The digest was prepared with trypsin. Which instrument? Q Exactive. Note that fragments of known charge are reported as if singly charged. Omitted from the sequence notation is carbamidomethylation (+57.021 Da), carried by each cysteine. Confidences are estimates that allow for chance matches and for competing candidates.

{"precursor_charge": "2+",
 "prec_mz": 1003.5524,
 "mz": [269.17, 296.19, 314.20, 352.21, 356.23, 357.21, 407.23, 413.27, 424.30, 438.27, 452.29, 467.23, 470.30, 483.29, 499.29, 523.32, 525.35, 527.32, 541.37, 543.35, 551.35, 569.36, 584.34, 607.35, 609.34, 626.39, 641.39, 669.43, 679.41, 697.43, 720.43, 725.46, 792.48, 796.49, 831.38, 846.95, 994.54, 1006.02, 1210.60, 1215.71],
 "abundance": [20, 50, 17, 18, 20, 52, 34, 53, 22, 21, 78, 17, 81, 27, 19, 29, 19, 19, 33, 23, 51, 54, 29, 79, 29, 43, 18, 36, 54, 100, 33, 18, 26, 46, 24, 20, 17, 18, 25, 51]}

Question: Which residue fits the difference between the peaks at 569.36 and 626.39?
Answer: That is a gap of 57.03, so it matches glycine (G) (residue mass 57.02).

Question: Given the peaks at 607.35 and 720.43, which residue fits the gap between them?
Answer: The spacing of 113.08 matches leucine or isoleucine (L/I), whose residue mass is 113.08.

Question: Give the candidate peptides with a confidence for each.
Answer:
* ITVVGVGAVGMACAISILM(ox)K, probability 0.99

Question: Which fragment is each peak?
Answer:
mz,ion
407.23,y3
607.35,y5
720.43,y6
1210.60,y11
846.95,y17^2+
314.20,b3
413.27,b4
470.30,b5
569.36,b6
626.39,b7
697.43,b8
796.49,b9
543.35,y5-CH4SO
296.19,b3-H2O
452.29,b5-H2O
551.35,b6-H2O
679.41,b8-H2O
541.37,a6
669.43,a8
994.54,precursor-H2O^2+

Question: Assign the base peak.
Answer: The identity of the m/z 697.43 peak is b8: the first 8 residues (ITVVGVGA), charge 1+.

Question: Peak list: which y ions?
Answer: y3, y5, y6, y11 and y17.

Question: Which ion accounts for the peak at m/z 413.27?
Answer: m/z 413.27 is due to b4, that is, the first 4 residues (ITVV), charge 1+.